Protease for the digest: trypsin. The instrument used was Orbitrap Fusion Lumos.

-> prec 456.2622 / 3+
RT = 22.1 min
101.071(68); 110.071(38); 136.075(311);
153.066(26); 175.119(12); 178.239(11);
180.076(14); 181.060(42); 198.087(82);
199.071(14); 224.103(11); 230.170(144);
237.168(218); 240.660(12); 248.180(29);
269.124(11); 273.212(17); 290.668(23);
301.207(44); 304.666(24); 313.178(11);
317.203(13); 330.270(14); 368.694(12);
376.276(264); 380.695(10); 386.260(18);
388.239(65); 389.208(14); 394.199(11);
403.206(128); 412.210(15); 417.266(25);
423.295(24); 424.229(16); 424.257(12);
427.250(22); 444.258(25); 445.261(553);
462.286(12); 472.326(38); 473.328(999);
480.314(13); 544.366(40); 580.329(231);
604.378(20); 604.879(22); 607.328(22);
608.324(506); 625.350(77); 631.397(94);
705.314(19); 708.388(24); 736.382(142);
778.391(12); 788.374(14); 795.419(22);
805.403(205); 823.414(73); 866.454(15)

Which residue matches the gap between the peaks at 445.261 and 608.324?
A residue mass of 163.063, that of tyrosine (Y), matches the observed gap of 163.063.

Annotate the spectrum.
376.276 (y1); 473.328 (y2); 237.168 (y2^2+); 544.366 (y3); 631.397 (y4); 301.207 (b1); 388.239 (b2); 445.261 (b3); 608.324 (b4); 736.382 (b5); 823.414 (b6); 427.250 (b3-H2O); 805.403 (b6-H2O); 273.212 (a1); 417.266 (a3); 580.329 (a4); 708.388 (a5); 795.419 (a6); 101.071 (Imm-Q); 136.075 (Imm-Y); 230.170 (tag ion)

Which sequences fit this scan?
[+229.1629]-ASGYQSAPK[+229.1629] (99%)

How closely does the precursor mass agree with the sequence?
The theoretical value, m/z 456.2625, yields a relative error of -0.8 ppm.

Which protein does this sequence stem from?
PWWP domain-containing protein (HDGF, A0ABI7X5Q9), residues 140 to 148.

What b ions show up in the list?
b1, b2, b3, b4, b5 and b6.

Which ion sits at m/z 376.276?
Ion y1 is the peak at m/z 376.276: the last residue (K), charge 1+.